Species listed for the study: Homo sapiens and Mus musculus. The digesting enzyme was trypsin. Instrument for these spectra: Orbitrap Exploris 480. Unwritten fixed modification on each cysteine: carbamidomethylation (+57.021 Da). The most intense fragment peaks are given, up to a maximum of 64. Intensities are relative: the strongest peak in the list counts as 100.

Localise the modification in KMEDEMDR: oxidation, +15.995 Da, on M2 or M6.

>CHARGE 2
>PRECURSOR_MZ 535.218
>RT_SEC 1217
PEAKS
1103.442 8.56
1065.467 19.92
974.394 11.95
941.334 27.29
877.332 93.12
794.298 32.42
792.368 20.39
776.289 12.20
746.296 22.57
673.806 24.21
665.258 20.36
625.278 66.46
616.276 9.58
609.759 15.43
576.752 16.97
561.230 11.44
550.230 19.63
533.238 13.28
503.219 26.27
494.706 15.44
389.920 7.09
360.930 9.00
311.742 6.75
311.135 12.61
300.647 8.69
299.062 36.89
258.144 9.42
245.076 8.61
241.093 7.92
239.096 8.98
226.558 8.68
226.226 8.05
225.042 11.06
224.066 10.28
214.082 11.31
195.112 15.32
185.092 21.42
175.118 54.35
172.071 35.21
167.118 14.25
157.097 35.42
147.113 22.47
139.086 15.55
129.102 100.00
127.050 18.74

The signal assigned to y4 at 550.230, y5 at 665.258 and y6 at 794.298 is compatible with M2 and not with M6. The modification is located at M2, i.e. KM(ox)EDEMDR.

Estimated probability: 99%
Explained peaks:
* 877.332 = y7-CH4SO
* 175.118 = y1
* 794.298 = y6
* 941.334 = y7
* 503.219 = precursor-CH4SO++
* 665.258 = y5
* 550.230 = y4
* 776.289 = y6-H2O